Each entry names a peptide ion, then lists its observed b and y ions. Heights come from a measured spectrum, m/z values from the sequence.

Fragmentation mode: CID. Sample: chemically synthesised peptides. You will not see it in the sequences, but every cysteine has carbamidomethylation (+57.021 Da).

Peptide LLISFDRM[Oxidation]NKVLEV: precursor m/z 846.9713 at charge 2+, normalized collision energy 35
* 340.259 | 54 b_3
* 427.292 | 27 b_4
* 459.281 | 27 y_4
* 502.781 | 27 y_8^2+
* 574.360 | 27 b_5
* 587.376 | 81 y_5
* 617.834 | 243 b_10^2+
* 633.829 | 54 y_10^2+
* 667.368 | 999 b_11^2+
* 677.345 | 135 y_11^2+
* 689.387 | 162 b_6
* 701.419 | 108 y_6
* 723.911 | 351 b_12^2+
* 733.887 | 108 y_12^2+
* 788.432 | 972 b_13^2+
* 790.429 | 135 y_13^2+
* 992.523 | 81 b_8
* 1004.556 | 216 y_8
* 1106.566 | 243 b_9
* 1119.583 | 54 y_9
* 1234.661 | 243 b_10
* 1266.651 | 27 y_10
* 1333.730 | 108 b_11
* 1353.683 | 54 y_11

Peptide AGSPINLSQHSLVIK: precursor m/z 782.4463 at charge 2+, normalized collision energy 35
* 260.197 | 70 y_2
* 359.265 | 80 y_3
* 426.235 | 40 b_5
* 472.349 | 40 y_4
* 540.278 | 30 b_6
* 559.381 | 140 y_5
* 569.833 | 60 y_10^2+
* 603.317 | 40 b_12^2+
* 626.375 | 20 y_11^2+
* 652.852 | 80 b_13^2+
* 653.362 | 120 b_7
* 674.901 | 999 y_12^2+
* 696.440 | 160 y_6
* 709.394 | 160 b_14^2+
* 718.417 | 230 y_13^2+
* 740.394 | 20 b_8
* 746.928 | 50 y_14^2+
* 824.499 | 100 y_7
* 868.452 | 20 b_9
* 911.531 | 579 y_8
* 1005.511 | 100 b_10
* 1024.615 | 200 y_9
* 1092.543 | 40 b_11
* 1138.658 | 260 y_10
* 1205.627 | 80 b_12
* 1251.742 | 30 y_11
* 1304.696 | 230 b_13
* 1348.795 | 30 y_12
* 1417.780 | 130 b_14

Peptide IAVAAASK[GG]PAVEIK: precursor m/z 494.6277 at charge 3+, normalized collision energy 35
* 147.113 | 20 y_1
* 185.128 | 140 b_2
* 244.658 | 10 y_4^2+
* 260.197 | 50 y_2
* 284.197 | 40 b_3
* 328.703 | 210 y_6^2+
* 355.234 | 40 b_4
* 389.239 | 50 y_3
* 413.743 | 110 b_8^2+
* 426.271 | 70 b_5
* 449.771 | 100 y_7^2+
* 462.269 | 40 b_9^2+
* 488.308 | 120 y_4
* 528.806 | 180 y_9^2+
* 547.322 | 10 b_11^2+
* 559.345 | 50 y_5
* 564.325 | 110 y_10^2+
* 584.340 | 30 b_7
* 599.843 | 240 y_11^2+
* 611.843 | 20 b_12^2+
* 649.377 | 999 y_12^2+
* 656.398 | 490 y_6
* 668.385 | 20 b_13^2+
* 684.896 | 260 y_13^2+
* 826.478 | 60 b_8

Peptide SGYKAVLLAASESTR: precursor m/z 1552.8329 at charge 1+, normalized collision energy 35
* 436.219 | 20 b_4
* 492.241 | 100 y_4
* 507.256 | 140 b_5
* 579.273 | 190 y_5
* 606.325 | 410 b_6
* 650.310 | 210 y_6
* 719.409 | 589 b_7
* 721.348 | 190 y_7
* 832.493 | 609 b_8
* 834.432 | 220 y_8
* 903.530 | 879 b_9
* 947.516 | 260 y_9
* 974.567 | 999 b_10
* 1046.584 | 290 y_10
* 1061.599 | 330 b_11
* 1117.621 | 420 y_11
* 1190.642 | 569 b_12
* 1245.716 | 390 y_12
* 1277.674 | 340 b_13
* 1378.721 | 410 b_14
* 1408.779 | 549 y_13
* 1465.801 | 130 y_14

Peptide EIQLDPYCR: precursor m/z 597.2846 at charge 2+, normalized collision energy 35
* 175.119 | 30 y_1
* 243.134 | 60 b_2
* 298.136 | 40 y_4^2+
* 335.150 | 110 y_2
* 355.650 | 20 y_5^2+
* 371.193 | 180 b_3
* 476.221 | 430 y_7^2+
* 484.277 | 150 b_4
* 498.213 | 70 y_3
* 532.763 | 40 y_8^2+
* 710.293 | 999 y_5
* 823.377 | 400 y_6
* 859.420 | 20 b_7
* 951.435 | 150 y_7
* 1019.450 | 30 b_8

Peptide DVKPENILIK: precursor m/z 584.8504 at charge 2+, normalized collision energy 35
* 260.197 | 20 y_2
* 373.281 | 10 y_3
* 413.755 | 10 y_7^2+
* 477.803 | 539 y_8^2+
* 527.337 | 500 y_9^2+
* 569.293 | 10 b_5
* 600.408 | 20 y_5
* 796.420 | 30 b_7
* 826.503 | 999 y_7
* 909.504 | 50 b_8
* 954.598 | 40 y_8
* 1022.588 | 40 b_9

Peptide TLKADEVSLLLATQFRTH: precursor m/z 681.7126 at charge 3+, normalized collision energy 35
* 257.124 | 60 y_2
* 280.651 | 20 y_4^2+
* 329.674 | 20 b_6^2+
* 343.234 | 50 b_3
* 344.680 | 20 y_5^2+
* 379.208 | 10 b_7^2+
* 395.204 | 150 y_6^2+
* 413.226 | 250 y_3
* 414.271 | 110 b_4
* 422.724 | 60 b_8^2+
* 430.722 | 160 y_7^2+
* 479.266 | 160 b_9^2+
* 487.264 | 190 y_8^2+
* 529.298 | 60 b_5
* 535.808 | 360 b_10^2+
* 543.806 | 120 y_9^2+
* 560.294 | 789 y_4
* 592.350 | 639 b_11^2+
* 600.348 | 80 y_10^2+
* 627.869 | 120 b_12^2+
* 643.864 | 190 y_11^2+
* 658.341 | 230 b_6
* 688.353 | 260 y_5
* 693.399 | 70 y_12^2+
* 742.422 | 80 b_14^2+
* 757.409 | 220 b_7
* 789.400 | 869 y_6
* 815.956 | 709 b_15^2+
* 844.441 | 210 b_8
* 850.952 | 40 y_15^2+
* 860.437 | 999 y_7
* 894.007 | 230 b_16^2+
* 914.999 | 180 y_16^2+
* 944.531 | 569 b_17^2+
* 957.525 | 569 b_9
* 971.541 | 50 y_17^2+
* 973.521 | 380 y_8
* 1070.609 | 490 b_10
* 1086.605 | 50 y_9
* 1183.693 | 120 b_11
* 1199.690 | 10 y_10
* 1254.730 | 40 b_12
* 1355.778 | 10 b_13

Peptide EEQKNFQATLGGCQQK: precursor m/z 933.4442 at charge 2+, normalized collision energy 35
* 387.151 | 50 b_3
* 403.230 | 67 y_3
* 481.740 | 17 y_9^2+
* 515.246 | 33 b_4
* 545.769 | 17 y_10^2+
* 563.261 | 50 y_4
* 595.296 | 33 b_10^2+
* 620.282 | 200 y_5
* 629.289 | 67 b_5
* 676.325 | 33 y_12^2+
* 677.304 | 999 y_6
* 740.372 | 266 y_13^2+
* 776.357 | 150 b_6
* 790.388 | 583 y_7
* 796.362 | 549 b_14^2+
* 804.402 | 633 y_14^2+
* 860.391 | 183 b_15^2+
* 868.923 | 583 y_15^2+
* 891.435 | 799 y_8
* 904.416 | 166 b_7
* 962.472 | 716 y_9
* 975.453 | 117 b_8
* 1076.501 | 117 b_9
* 1090.531 | 300 y_10
* 1189.585 | 233 b_10
* 1237.599 | 433 y_11
* 1246.606 | 83 b_11
* 1303.628 | 33 b_12
* 1351.642 | 616 y_12
* 1463.658 | 67 b_13
* 1479.737 | 50 y_13
* 1591.717 | 50 b_14
* 1719.776 | 17 b_15

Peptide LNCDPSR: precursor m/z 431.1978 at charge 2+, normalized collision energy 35
* 175.119 | 30 y_1
* 228.134 | 340 b_2
* 262.151 | 20 y_2
* 317.634 | 110 y_5^2+
* 359.204 | 569 y_3
* 374.656 | 190 y_6^2+
* 388.165 | 160 b_3
* 474.231 | 260 y_4
* 503.192 | 260 b_4
* 634.261 | 999 y_5
* 687.277 | 20 b_6
* 748.304 | 130 y_6